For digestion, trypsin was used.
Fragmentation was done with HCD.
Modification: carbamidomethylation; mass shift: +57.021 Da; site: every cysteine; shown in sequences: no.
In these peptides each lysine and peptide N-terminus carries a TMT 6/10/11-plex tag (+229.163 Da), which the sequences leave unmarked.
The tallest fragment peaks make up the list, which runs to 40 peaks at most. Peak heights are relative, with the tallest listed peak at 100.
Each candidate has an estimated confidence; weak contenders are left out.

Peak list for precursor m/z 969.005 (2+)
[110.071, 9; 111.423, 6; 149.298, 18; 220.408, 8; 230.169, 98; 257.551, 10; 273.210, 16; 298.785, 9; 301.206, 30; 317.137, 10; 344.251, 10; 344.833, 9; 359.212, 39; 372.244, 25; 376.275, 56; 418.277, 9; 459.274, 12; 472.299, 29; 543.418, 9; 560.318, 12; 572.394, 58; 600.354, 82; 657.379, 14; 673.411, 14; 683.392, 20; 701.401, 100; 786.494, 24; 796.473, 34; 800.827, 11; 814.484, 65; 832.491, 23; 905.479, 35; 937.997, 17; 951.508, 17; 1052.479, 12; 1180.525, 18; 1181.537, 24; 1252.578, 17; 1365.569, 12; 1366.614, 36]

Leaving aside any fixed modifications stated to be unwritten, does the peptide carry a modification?
No reportable modification.

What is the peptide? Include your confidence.
AASTCTTEEANPVK
Conf.: very high

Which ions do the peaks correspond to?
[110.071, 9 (unknown); 111.423, 6 (unknown); 149.298, 18 (unknown); 220.408, 8 (unknown); 230.169, 98 (cleaved tag); 257.551, 10 (unknown); 273.210, 16 (a1); 298.785, 9 (unknown); 301.206, 30 (b1); 317.137, 10 (unknown); 344.251, 10 (a2); 344.833, 9 (unknown); 359.212, 39 (unknown); 372.244, 25 (b2); 376.275, 56 (y1); 418.277, 9 (unknown); 459.274, 12 (b3); 472.299, 29 (unknown); 543.418, 9 (unknown); 560.318, 12 (b4); 572.394, 58 (y3); 600.354, 82 (unknown); 657.379, 14 (unknown); 673.411, 14 (unknown); 683.392, 20 (unknown); 701.401, 100 (unknown); 786.494, 24 (unknown); 796.473, 34 (unknown); 800.827, 11 (unknown); 814.484, 65 (unknown); 832.491, 23 (unknown); 905.479, 35 (unknown); 937.997, 17 (unknown); 951.508, 17 (unknown); 1052.479, 12 (unknown); 1180.525, 18 (b9); 1181.537, 24 (b9 13C); 1252.578, 17 (unknown); 1365.569, 12 (unknown); 1366.614, 36 (unknown)]

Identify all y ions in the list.
y1 and y3.

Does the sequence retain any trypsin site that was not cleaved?
No site was missed.

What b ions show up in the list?
b1, b2, b3, b4 and b9.